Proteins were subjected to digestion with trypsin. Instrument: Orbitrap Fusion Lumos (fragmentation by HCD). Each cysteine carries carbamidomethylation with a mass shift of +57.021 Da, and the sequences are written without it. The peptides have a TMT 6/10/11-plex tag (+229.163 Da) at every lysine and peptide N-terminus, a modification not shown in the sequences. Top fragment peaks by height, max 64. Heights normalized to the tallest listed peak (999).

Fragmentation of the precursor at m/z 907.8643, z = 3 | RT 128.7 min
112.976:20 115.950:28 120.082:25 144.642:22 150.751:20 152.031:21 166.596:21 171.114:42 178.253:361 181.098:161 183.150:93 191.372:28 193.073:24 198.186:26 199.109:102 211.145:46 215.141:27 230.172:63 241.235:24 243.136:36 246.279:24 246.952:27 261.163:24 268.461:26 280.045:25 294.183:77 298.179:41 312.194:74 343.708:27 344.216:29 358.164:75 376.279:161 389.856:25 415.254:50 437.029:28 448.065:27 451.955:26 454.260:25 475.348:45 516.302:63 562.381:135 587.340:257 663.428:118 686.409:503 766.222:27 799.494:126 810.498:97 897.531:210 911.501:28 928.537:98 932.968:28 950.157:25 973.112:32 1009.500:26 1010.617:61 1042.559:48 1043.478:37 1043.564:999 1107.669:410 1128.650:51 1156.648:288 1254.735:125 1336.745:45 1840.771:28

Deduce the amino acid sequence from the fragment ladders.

The precursor m/z of 907.8643 at charge 3+ translates to a neutral mass of 2720.571 Da.

y series, C-terminal residue first, counted from water plus a proton (19.018):
y1 376.279: +357.261 = K(+229.16)
y2 475.348: +99.069 = V
y3 562.381: +87.033 = S
y4 663.428: +101.047 = T
y5 810.498: +147.070 = F
y6 897.531: +87.033 = S
y7 1010.617: +113.086 = L/I
y8 1107.669: +97.052 = P
y9 1254.735: +147.066 = F
MH+ exceeds the last y ion by 1466.84, corresponding to an open gap

b series from the N-terminal end, starting value H+ (1.007):
b1 344.216: +343.209 = N with the terminal +229.16
b2 415.254: +71.038 = A
b3 516.302: +101.048 = T
b4 587.340: +71.038 = A
b5 686.409: +99.069 = V
b6 799.494: +113.085 = L/I
b7 928.537: +129.043 = E
b8 1043.564: +115.027 = D
b9 1156.648: +113.084 = L/I

Given the precursor mass, the b ion at 1156.648 and the y ion at 1254.735 break bonds that are 311.20 apart: an open gap

Together the steps give NATAVLEDL<311.20>FPLSFTSVK, with each open stretch written as its mass. L = Leu or Ile.

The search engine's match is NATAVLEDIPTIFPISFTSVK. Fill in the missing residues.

PTI weighs 311.185, for the gap of 311.20.
Total: 2720.541 Da calculated, 2720.571 Da from the precursor.

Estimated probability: 0.99
Marked peaks:
376.28	y1
475.35	y2
562.38	y3
663.43	y4
810.50	y5
897.53	y6
1010.62	y7
1107.67	y8
1254.74	y9
344.22	b1
415.25	b2
516.30	b3
587.34	b4
686.41	b5
799.49	b6
928.54	b7
1043.56	b8
1156.65	b9
1336.75	b11-H2O
1128.65	a9
171.11	int. AV
181.10	int. PT-H2O
183.15	int. IP-CO
199.11	int. PT
211.15	int. IP
215.14	int. TI
243.14	int. LE
261.16	int. IF
294.18	int. IPT-H2O
298.18	int. PIS
312.19	int. IPT
358.16	int. LED
120.08	Imm-F
230.17	whole tag